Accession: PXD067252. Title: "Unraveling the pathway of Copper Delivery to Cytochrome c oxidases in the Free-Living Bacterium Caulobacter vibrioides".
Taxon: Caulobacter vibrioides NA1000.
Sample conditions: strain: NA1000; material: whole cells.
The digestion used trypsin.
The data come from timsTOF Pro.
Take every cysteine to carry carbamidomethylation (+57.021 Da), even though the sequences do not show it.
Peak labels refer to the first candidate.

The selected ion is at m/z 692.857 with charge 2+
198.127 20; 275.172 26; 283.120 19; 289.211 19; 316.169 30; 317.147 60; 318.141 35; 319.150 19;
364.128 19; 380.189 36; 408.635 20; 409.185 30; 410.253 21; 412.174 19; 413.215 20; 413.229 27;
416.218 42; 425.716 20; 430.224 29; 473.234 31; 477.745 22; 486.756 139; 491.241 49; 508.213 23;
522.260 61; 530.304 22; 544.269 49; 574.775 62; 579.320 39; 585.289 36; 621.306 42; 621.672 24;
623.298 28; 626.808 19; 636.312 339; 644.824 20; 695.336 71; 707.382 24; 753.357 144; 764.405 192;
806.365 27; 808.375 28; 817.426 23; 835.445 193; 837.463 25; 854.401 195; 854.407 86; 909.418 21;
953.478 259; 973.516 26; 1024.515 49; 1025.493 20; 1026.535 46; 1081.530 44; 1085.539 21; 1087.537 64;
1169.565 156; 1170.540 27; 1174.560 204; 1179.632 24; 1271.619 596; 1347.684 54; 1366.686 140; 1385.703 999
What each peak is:
mz,ion
579.320,y5
707.382,y6
764.405,y7
835.445,y8
486.756,y9^2+
1087.537,y10
544.269,y10^2+
1174.560,y11
1271.619,y12
636.312,y12^2+
621.306,b6
817.426,y8-H2O
477.745,y9-H2O^2+
508.213,internal-PSDHA
Match: LPSDHAGQAFSVR (prob. 99%)
Modified residues: none | Formula: C60H93N19O19 | Calculated mass: 1383.6895 Da | Intensity explained: 37% | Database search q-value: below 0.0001 | Protein's organism: Caulobacter vibrioides | Precursor neutral mass: 1383.699 Da